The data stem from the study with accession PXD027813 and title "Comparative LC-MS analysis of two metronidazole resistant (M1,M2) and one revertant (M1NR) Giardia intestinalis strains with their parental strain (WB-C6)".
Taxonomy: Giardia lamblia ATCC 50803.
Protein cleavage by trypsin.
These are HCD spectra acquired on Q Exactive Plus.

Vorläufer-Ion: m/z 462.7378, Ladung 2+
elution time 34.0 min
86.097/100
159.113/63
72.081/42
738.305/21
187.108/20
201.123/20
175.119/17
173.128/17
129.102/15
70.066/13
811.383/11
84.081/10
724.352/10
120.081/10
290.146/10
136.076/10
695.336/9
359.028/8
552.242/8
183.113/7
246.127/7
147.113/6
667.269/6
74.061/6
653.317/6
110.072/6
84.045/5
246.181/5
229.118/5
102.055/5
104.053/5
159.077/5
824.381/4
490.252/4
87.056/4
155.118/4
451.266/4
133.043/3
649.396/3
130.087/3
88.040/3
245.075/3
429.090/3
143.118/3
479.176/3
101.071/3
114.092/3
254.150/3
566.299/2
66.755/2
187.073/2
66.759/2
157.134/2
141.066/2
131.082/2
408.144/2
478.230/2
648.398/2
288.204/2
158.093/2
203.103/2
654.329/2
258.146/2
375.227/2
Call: LSAYDEVK, secure, 99%
Molecular formula: C41H65N9O15
Mass error: +1.1 ppm
Cleavages seen: 7 of 7
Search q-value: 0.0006
Protein: Uncharacterized protein (GL50803_002107, A8BH97)
Residues: 313-320
Neutral mass: 923.461 Da
Termini: one end was not made by the enzyme
Fragment assignments: 72.081: imm(V), 84.045: imm(E-H2O), 84.081: imm(K-NH3), 86.097: imm(L/I), 88.040: imm(D), 102.055: imm(E), 129.102: y(1)-H2O+, 130.087: y(1)-NH3+, 131.082: int. SA-CO, 136.076: imm(Y), 141.066: int. SA-H2O, 147.113: y(1)+, 159.077: int. SA, 173.128: a(2)+, 183.113: b(2)-H2O+, 201.123: b(2)+, 229.118: int. EV, 245.075: int. DE, 246.181: y(2)+, 254.150: b(3)-H2O+, 375.227: y(3)+, 479.176: int. AYDE, 490.252: y(4)+, 653.317: y(5)+, 724.352: y(6)+, 811.383: y(7)+